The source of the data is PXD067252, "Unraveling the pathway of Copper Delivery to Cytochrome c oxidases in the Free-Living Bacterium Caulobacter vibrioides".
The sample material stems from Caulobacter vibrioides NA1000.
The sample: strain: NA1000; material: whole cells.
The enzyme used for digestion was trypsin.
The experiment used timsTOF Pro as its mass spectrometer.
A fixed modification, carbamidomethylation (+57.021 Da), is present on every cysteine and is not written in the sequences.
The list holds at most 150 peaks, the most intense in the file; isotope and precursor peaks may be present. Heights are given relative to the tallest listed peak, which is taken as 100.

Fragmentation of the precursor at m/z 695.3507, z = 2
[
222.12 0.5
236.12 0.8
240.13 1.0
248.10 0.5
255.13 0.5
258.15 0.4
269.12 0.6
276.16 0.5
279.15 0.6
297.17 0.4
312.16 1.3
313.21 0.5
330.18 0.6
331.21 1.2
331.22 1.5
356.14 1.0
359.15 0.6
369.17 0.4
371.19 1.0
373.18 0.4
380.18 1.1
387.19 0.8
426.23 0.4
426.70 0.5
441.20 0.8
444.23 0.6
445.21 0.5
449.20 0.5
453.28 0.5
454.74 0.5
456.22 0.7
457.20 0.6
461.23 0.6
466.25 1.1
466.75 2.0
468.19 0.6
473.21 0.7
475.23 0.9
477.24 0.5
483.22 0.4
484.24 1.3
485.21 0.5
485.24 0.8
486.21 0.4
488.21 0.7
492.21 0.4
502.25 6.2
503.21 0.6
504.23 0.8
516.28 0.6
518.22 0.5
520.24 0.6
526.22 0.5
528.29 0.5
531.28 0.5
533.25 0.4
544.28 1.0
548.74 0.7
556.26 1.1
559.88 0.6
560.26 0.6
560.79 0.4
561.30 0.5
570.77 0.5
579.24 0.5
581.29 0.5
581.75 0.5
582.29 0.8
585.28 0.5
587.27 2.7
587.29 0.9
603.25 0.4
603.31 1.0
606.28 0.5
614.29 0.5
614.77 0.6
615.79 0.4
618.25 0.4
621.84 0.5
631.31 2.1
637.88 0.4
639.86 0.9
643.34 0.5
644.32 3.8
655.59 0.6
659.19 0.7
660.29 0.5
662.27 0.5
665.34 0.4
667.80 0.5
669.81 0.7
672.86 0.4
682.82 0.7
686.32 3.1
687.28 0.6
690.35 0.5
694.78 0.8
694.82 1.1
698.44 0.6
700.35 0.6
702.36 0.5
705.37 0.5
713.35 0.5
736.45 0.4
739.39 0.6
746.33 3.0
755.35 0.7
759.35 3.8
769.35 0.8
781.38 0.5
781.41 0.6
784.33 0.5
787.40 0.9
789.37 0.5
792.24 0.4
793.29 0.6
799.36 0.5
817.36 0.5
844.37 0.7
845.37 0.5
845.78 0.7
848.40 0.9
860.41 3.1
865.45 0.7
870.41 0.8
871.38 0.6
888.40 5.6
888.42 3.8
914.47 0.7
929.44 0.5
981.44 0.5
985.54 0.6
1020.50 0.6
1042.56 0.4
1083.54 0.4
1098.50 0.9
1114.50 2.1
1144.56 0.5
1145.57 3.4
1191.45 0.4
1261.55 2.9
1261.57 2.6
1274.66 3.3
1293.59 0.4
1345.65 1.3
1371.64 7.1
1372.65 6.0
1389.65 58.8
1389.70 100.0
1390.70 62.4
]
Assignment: DITEQIETERR [strong, 90%]
Formula: C56H96N18O23 | Monoisotopic mass: 1388.6896 Da | Mass error: -2.0 ppm | Neutral mass: 1388.687 Da
Annotation: b3-18 (312.16); y2 (331.22); b4-18 (441.20); y7^2 (466.25); y4-17 (544.28); y4 (561.30); y9^2 (581.29); b5 (587.27); y5 (690.35); b6 (700.35); y7-17 (914.47); y9-17 (1144.56); y10 (1274.66); prec (1389.70); prec M+1 (1390.70)